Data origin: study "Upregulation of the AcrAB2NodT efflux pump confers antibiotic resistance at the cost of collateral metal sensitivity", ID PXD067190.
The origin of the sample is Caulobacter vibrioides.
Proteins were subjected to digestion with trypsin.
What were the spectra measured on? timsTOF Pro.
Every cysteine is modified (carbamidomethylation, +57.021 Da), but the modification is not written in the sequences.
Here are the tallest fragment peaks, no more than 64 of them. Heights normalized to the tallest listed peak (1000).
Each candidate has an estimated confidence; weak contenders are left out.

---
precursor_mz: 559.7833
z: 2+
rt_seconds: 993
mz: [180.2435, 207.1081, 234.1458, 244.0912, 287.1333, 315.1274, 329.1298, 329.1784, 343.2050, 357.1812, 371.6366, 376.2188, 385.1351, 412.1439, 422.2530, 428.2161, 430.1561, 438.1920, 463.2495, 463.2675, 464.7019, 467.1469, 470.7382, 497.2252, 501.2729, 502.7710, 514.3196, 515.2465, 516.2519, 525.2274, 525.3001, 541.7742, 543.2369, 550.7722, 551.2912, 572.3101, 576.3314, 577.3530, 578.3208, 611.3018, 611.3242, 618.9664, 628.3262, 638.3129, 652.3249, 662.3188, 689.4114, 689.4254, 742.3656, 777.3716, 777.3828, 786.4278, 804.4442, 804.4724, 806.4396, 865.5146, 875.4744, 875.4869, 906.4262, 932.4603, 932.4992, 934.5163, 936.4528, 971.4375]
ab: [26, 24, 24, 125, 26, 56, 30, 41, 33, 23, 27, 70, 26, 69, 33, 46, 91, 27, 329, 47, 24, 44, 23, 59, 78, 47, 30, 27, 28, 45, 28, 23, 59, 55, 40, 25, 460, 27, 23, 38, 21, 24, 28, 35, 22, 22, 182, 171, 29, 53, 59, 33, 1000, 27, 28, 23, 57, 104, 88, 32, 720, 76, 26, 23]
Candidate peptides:
  DAGADLISAASK	0.80
  DAGADLLSAASK	0.20
These differ only by I and L, which have the same mass.
Precursor neutral mass: 1117.552 Da
Peak assignments (best match): y2 at 234.1458 | b3 at 244.0912 | a4 at 287.1333 | b4 at 315.1274 | y4 at 376.2188 | b5-H2O at 412.1439 | b5 at 430.1561 | y5 at 463.2495 | a6 at 515.2465 | b6-H2O at 525.2274 | b6 at 543.2369 | p-H2O(2+) at 550.7722 | y6 at 576.3314 | b7-H2O at 638.3129 | y7 at 689.4254 | y8-H2O at 786.4278 | y8 at 804.4442 | y9 at 875.4869 | y10 at 932.4992